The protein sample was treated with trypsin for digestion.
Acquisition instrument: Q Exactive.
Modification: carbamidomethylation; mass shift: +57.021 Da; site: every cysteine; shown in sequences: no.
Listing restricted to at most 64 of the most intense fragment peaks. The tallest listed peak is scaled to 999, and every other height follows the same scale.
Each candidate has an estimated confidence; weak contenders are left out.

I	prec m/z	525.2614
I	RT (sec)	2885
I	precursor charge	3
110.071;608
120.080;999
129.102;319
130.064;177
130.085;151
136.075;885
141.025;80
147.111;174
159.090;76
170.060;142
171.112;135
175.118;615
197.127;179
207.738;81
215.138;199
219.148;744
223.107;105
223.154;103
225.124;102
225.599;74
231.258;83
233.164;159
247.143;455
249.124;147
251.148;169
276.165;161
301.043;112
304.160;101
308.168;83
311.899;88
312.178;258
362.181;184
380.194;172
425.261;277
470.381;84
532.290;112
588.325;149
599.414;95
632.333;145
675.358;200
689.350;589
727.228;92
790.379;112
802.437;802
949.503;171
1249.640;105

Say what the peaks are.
{"y1+": 175.118, "y2+": 312.178, "y3+": 425.261, "y4+": 588.325, "y5+": 675.358, "y6+": 790.379, "b3+": 380.194, "b4++": 247.143, "b2-H2O+": 225.124, "b3-H2O+": 362.181, "b5-H2O+": 532.290, "a2+": 215.138, "imm(H)": 110.071, "imm(Y)": 136.075}

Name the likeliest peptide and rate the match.
EIHIGYADSYIHR (confidence 99%)

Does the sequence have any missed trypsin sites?
No.